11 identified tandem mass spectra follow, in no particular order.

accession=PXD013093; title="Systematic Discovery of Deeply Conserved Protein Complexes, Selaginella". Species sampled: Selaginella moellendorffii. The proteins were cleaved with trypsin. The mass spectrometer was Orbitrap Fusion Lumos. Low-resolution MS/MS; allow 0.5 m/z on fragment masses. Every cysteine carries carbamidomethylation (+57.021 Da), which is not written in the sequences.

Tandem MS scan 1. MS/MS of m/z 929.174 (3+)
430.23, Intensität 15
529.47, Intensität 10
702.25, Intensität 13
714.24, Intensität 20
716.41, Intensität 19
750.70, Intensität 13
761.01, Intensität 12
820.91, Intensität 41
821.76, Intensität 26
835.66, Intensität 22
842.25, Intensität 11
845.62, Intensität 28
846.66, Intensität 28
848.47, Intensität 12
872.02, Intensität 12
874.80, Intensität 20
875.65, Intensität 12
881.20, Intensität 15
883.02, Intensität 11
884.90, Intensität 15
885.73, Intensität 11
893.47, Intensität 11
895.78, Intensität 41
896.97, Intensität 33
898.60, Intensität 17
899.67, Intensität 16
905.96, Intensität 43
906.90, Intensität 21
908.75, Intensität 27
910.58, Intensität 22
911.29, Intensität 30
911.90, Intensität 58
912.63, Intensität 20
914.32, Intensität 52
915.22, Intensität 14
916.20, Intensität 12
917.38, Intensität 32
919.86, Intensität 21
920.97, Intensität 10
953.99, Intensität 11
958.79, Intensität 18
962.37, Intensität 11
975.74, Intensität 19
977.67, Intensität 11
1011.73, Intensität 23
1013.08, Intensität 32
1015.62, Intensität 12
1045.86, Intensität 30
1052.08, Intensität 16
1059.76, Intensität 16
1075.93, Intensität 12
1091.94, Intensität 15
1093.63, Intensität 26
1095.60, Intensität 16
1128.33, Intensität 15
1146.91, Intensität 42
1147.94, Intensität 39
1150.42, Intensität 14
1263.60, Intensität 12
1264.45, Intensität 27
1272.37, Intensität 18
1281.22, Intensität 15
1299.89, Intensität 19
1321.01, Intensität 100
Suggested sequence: ILGQWSPIPVTYAGGVTSLEDLDLIK - fairly confident
Intensity explained: 22%; Bond coverage: 7 of 25
Labelled peaks: [(845.62, "y7"), (958.79, "y8"), (1045.86, "y9"), (1146.91, "y10"), (895.78, "b8"), (1091.94, "b10"), (714.24, "b13^2"), (820.91, "b16^2"), (975.74, "b9-NH3"), (905.96, "b18-H2O^2"), (962.37, "b19-H2O^2")]

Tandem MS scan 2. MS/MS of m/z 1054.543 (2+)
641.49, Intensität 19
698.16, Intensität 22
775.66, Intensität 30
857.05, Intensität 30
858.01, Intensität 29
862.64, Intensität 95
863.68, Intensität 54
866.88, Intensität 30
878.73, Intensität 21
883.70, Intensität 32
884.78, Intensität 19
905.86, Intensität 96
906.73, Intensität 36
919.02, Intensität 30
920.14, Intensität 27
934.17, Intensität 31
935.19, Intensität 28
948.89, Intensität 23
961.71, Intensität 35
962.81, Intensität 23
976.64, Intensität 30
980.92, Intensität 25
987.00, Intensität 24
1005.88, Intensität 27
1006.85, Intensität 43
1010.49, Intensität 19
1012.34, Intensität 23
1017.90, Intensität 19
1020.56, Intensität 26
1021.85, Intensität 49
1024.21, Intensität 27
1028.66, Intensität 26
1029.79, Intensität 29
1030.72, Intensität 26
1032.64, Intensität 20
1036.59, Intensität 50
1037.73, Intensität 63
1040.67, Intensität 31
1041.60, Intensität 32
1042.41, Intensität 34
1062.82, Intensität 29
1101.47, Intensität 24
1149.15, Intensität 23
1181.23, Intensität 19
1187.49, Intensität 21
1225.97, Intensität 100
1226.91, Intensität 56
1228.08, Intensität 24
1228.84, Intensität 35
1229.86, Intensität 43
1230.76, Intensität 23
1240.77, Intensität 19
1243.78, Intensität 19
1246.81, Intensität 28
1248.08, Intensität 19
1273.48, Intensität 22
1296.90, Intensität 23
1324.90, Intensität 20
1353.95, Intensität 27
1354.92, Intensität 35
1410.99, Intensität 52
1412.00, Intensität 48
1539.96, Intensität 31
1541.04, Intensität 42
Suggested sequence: VLNLEEGGAYTVSSADEILK - confident
Intensity explained: 38%; Bond coverage: 10 of 19
Labelled peaks: [(775.66, "y7"), (862.64, "y8"), (961.71, "y9"), (1062.82, "y10"), (1225.97, "y11"), (1296.90, "y12"), (1353.95, "y13"), (1410.99, "y14"), (1539.96, "y15"), (948.89, "y18^2"), (883.70, "b9"), (1246.81, "b12"), (1028.66, "b10-H2O"), (1029.79, "b10-NH3"), (1228.84, "b12-H2O"), (863.68, "y8 13C"), (884.78, "b9 13C"), (962.81, "y9 13C"), (1226.91, "y11 13C"), (1412.00, "y14 13C")]

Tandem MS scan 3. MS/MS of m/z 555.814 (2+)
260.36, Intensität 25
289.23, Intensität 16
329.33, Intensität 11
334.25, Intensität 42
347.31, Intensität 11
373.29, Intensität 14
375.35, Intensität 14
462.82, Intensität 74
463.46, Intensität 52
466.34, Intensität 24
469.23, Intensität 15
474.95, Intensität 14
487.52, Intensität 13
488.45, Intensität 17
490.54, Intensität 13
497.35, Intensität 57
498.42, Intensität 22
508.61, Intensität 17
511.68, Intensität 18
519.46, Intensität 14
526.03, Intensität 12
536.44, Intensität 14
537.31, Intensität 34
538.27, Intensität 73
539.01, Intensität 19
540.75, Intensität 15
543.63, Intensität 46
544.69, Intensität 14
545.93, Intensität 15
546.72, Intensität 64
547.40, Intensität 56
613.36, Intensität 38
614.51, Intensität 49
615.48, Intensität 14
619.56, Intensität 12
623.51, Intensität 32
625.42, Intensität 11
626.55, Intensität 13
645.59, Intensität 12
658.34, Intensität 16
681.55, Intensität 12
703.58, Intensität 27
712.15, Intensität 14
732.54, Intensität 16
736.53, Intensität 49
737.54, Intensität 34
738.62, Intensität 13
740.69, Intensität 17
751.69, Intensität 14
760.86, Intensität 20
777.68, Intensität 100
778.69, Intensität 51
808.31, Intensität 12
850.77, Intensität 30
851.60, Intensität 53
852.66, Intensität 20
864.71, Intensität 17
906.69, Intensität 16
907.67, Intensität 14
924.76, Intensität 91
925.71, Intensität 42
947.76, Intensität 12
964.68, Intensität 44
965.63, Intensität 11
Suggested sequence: DAFYQILLK - confident
Intensity explained: 40%; Bond coverage: 7 of 8
Labelled peaks: [(260.36, "y2"), (373.29, "y3"), (614.51, "y5"), (777.68, "y6"), (924.76, "y7"), (334.25, "b3"), (497.35, "b4"), (625.42, "b5"), (851.60, "b7"), (964.68, "b8"), (546.72, "p-H2O^2"), (498.42, "b4 13C"), (615.48, "y5 13C"), (778.69, "y6 13C"), (852.66, "b7 13C"), (925.71, "y7 13C"), (965.63, "b8 13C")]

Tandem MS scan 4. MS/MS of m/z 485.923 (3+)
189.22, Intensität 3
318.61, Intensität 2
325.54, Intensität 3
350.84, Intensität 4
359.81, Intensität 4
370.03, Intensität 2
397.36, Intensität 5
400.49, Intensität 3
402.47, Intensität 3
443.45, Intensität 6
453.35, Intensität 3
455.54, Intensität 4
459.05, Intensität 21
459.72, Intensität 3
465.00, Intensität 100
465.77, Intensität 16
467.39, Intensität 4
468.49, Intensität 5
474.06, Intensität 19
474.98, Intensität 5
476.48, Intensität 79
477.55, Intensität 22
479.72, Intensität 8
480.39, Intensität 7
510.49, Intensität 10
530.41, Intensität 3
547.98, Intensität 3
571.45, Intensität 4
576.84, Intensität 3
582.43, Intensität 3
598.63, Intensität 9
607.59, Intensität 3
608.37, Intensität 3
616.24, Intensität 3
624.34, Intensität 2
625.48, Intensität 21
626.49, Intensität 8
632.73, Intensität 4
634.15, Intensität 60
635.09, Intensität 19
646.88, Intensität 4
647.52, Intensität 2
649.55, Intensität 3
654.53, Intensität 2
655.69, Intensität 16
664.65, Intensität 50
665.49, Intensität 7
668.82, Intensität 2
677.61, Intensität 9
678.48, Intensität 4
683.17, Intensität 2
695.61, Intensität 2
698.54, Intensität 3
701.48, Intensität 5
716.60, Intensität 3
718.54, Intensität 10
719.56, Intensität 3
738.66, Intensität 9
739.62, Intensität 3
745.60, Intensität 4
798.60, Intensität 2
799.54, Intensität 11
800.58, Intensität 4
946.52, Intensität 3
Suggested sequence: KPESEM[Oxidation]IDLIHK - confident
Intensity explained: 41%; Bond coverage: 6 of 11
Labelled peaks: [(397.36, "y3"), (510.49, "y4"), (625.48, "y5"), (738.66, "y6"), (370.03, "y6^2"), (664.65, "y11^2"), (571.45, "b5"), (718.54, "b6"), (359.81, "b6^2"), (946.52, "b8"), (474.06, "b8^2"), (530.41, "b9^2"), (465.00, "b8-H2O^2"), (655.69, "b11^2 or y11-H2O^2"), (626.49, "y5 13C"), (719.56, "b6 13C"), (739.62, "y6 13C")]

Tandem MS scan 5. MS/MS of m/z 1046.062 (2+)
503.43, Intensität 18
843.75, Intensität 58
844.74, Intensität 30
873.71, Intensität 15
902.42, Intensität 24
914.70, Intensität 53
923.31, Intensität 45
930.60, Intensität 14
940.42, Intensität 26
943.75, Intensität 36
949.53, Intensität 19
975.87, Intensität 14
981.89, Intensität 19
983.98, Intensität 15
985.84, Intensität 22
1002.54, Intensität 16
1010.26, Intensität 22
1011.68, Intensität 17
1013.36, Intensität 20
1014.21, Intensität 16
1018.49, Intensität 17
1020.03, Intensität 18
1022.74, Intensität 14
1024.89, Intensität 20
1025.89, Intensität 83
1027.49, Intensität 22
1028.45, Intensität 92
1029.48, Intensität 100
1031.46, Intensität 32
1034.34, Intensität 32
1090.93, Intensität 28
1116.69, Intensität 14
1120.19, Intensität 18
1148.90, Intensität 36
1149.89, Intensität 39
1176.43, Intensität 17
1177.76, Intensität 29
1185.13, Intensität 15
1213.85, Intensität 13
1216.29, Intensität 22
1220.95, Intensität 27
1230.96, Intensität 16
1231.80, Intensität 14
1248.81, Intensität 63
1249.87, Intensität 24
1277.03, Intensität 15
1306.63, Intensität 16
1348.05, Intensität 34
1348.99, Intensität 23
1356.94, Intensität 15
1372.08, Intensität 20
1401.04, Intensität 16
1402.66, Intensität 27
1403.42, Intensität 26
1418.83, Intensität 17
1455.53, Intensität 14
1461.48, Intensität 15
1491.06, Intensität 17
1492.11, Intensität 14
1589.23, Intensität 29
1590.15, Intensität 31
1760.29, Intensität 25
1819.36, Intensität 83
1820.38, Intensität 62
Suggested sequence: DIETTALGAAYAAGLAVGLWK - fairly confident
Intensity explained: 25%; Bond coverage: 7 of 20
Labelled peaks: [(503.43, "y4"), (843.75, "y8"), (914.70, "y9"), (985.84, "y10"), (1148.90, "y11"), (1348.05, "y14"), (943.75, "b10"), (1177.76, "b12"), (1248.81, "b13"), (1418.83, "b15"), (844.74, "y8 13C"), (1249.87, "b13 13C"), (1348.99, "y14 13C")]

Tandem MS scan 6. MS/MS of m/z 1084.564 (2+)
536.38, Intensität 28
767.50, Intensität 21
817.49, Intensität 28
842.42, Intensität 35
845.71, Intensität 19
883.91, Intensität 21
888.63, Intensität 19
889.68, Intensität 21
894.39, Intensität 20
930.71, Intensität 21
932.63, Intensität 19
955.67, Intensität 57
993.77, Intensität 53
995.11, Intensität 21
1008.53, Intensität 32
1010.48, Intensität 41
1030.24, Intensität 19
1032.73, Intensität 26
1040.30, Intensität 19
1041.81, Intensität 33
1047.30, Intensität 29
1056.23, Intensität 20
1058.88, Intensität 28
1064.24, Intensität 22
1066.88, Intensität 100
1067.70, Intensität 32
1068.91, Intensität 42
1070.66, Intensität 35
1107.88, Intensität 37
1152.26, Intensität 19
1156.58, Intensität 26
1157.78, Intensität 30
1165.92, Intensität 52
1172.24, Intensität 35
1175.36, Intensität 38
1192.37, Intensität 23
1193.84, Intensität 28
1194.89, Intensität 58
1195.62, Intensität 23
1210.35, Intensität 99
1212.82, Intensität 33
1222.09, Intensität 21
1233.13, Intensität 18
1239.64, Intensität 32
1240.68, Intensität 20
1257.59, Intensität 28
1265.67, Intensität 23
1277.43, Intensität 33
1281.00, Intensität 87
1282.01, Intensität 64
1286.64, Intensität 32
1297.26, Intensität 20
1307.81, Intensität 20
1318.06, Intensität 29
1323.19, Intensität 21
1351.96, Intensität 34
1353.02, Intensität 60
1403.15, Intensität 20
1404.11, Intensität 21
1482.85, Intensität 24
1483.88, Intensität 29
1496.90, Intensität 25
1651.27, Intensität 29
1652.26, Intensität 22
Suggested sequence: EAGLFGELASSIQVTEFTIR - fairly confident
Intensity explained: 22%; Bond coverage: 7 of 19
Labelled peaks: [(536.38, "y4"), (993.77, "y8"), (1193.84, "y10"), (1281.00, "y11"), (1351.96, "y12"), (1651.27, "y15"), (817.49, "b8"), (888.63, "b9"), (1403.15, "b14"), (1157.78, "b12-H2O"), (1282.01, "y11 13C"), (1404.11, "b14 13C"), (1652.26, "y15 13C")]

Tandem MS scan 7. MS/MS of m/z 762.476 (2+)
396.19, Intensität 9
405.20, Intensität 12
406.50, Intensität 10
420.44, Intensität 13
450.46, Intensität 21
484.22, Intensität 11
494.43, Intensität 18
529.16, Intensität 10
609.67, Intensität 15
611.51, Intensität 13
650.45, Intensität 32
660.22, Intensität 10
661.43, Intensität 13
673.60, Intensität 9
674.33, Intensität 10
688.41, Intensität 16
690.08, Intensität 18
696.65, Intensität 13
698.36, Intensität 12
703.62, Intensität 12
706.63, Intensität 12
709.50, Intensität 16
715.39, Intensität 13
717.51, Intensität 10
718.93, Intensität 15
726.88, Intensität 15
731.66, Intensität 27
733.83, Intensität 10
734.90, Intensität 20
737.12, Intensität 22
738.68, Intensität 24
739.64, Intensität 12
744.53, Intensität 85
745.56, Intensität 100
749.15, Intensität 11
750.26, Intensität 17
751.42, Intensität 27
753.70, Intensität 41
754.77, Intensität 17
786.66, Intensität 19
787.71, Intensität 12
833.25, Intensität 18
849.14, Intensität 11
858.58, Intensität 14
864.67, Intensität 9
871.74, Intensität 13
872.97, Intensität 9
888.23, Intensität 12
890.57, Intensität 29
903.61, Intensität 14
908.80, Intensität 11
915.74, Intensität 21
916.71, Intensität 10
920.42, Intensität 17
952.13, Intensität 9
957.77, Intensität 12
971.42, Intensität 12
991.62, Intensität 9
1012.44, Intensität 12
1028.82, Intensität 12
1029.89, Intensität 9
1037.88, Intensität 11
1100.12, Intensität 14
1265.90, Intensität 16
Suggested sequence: IIVVALEGLENILK - fairly confident
Intensity explained: 18%; Bond coverage: 5 of 13
Labelled peaks: [(786.66, "y7"), (915.74, "y8"), (1028.82, "y9"), (609.67, "b6"), (738.68, "b7"), (908.80, "b9"), (1037.88, "b10"), (753.70, "p-H2O^2"), (739.64, "b7 13C"), (787.71, "y7 13C"), (916.71, "y8 13C"), (1029.89, "y9 13C")]

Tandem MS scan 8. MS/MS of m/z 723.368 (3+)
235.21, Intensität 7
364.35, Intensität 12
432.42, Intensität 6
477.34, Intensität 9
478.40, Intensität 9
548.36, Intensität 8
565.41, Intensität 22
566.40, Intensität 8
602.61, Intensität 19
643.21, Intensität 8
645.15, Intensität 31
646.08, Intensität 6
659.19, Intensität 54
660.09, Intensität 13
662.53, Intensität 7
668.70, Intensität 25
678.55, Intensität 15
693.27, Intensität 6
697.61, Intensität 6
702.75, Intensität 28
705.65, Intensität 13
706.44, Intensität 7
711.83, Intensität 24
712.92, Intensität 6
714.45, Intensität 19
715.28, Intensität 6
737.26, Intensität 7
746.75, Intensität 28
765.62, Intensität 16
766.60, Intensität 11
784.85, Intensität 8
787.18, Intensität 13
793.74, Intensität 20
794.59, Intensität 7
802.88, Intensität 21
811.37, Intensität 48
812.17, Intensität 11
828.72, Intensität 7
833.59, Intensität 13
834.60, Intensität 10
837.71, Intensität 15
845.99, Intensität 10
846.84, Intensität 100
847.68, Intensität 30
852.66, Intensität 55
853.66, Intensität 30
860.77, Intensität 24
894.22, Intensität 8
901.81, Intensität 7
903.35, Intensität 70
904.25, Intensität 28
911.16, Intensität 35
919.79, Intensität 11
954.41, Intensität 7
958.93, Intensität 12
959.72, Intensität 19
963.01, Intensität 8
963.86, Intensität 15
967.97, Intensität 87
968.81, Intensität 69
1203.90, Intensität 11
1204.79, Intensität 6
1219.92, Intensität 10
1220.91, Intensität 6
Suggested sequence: SFEIAERPTDGISSLSFSPK - confident
Intensity explained: 58%; Bond coverage: 14 of 19
Labelled peaks: [(565.41, "y5"), (678.55, "y6"), (765.62, "y7"), (852.66, "y8"), (668.70, "y13^2"), (746.75, "y14^2"), (811.37, "y15^2"), (846.84, "y16^2"), (903.35, "y17^2"), (967.97, "y18^2"), (235.21, "b2"), (364.35, "b3"), (477.34, "b4"), (833.59, "b7"), (1203.90, "b11"), (659.19, "b12^2"), (702.75, "b13^2"), (802.88, "b15^2"), (845.99, "b16^2"), (919.79, "b17^2"), (963.01, "b18^2"), (894.22, "y17-H2O^2"), (793.74, "b15-H2O^2"), (602.61, "b11^2 or y17^3"), (566.40, "y5 13C"), (853.66, "y8 13C"), (1204.79, "b11 13C")]

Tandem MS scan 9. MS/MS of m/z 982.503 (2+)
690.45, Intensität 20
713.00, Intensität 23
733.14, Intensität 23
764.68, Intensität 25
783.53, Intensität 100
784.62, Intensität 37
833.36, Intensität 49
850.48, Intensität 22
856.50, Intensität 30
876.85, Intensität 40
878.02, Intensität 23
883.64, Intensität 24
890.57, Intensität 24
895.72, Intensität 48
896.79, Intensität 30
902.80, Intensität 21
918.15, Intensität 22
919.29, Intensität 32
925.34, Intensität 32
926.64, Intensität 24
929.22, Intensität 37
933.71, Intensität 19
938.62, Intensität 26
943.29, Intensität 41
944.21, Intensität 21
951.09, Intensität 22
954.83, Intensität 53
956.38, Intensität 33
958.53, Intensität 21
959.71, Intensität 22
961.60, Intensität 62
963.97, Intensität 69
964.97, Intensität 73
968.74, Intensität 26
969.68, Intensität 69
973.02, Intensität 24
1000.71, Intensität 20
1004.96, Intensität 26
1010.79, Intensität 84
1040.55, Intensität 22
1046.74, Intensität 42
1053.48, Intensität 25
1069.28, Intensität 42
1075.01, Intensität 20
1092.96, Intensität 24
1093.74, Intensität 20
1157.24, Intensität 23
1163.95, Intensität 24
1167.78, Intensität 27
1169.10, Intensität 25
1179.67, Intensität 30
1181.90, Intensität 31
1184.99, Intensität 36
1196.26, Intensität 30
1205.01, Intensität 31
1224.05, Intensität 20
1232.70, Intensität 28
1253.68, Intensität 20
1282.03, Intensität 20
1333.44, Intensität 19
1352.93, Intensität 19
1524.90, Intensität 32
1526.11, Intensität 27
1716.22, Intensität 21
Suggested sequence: VGGLLGDENVNISFMSVGR - fairly confident
Intensity explained: 21%; Bond coverage: 5 of 18
Labelled peaks: [(783.53, "y7"), (1010.79, "y9"), (1224.05, "y11"), (1352.93, "y12"), (1524.90, "y14"), (954.83, "b10"), (1181.90, "b12"), (1163.95, "b12-H2O"), (1716.22, "b17-NH3"), (784.62, "y7 13C")]

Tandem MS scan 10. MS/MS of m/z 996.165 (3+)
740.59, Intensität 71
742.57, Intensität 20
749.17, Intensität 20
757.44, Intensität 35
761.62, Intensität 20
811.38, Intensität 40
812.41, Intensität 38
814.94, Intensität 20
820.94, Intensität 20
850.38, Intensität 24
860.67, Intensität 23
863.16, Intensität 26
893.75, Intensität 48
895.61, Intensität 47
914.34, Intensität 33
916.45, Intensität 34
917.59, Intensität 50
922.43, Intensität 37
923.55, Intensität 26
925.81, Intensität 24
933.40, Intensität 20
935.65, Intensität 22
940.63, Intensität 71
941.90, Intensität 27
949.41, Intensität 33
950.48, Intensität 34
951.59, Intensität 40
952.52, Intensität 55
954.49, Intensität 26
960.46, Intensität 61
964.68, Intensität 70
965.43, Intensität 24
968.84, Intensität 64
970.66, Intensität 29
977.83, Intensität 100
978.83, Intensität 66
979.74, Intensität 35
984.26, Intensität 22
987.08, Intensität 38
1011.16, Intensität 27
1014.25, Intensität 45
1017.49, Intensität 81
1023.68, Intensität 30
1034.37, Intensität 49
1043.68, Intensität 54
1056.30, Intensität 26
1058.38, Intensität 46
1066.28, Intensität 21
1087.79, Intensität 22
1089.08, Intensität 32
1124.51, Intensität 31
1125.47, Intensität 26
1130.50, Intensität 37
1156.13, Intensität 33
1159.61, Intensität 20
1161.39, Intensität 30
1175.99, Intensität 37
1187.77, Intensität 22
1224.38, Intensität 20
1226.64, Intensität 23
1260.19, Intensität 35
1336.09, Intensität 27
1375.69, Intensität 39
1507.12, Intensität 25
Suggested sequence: NSIIIMTSNIGSQFILNSLEAGESYER - fairly confident
Intensity explained: 15%; Bond coverage: 7 of 26
Labelled peaks: [(740.59, "y6"), (811.38, "y7"), (940.63, "y8"), (922.43, "y16^2"), (950.48, "y17^2"), (860.67, "b8"), (1087.79, "b10"), (1507.12, "b14"), (1124.51, "b21^2")]

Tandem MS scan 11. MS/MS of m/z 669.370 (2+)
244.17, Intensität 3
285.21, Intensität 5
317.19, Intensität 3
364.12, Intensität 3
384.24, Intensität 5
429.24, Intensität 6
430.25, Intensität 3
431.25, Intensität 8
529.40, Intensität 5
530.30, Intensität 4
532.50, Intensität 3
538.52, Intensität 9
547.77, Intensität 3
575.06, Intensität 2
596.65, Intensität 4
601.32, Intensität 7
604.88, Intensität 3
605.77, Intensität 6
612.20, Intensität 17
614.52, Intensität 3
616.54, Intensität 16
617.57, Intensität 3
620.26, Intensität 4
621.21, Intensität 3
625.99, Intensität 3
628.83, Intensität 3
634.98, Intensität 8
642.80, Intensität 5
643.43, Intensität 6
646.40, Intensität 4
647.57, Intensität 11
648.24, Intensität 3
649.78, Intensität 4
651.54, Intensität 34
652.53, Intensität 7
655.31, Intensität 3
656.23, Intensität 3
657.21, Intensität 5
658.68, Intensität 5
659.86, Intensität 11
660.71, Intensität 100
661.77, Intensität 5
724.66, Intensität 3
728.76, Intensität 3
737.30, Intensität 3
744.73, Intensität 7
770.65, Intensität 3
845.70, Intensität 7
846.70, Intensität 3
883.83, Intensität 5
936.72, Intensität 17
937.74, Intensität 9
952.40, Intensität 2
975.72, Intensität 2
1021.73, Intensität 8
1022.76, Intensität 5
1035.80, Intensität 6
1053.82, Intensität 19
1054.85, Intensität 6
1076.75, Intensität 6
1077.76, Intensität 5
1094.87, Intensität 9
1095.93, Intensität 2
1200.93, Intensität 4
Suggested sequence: HFGLLRPDGTPK - confident
Intensity explained: 41%; Bond coverage: 6 of 11
Labelled peaks: [(614.52, "y6"), (770.65, "y7"), (1053.82, "y10"), (1200.93, "y11"), (285.21, "b2"), (724.66, "b6"), (936.72, "b8"), (1094.87, "b10"), (1035.80, "y10-H2O"), (975.72, "b9-H2O"), (1076.75, "b10-H2O"), (660.71, "p-H2O^2"), (937.74, "b8 13C"), (1054.85, "y10 13C"), (1095.93, "b10 13C")]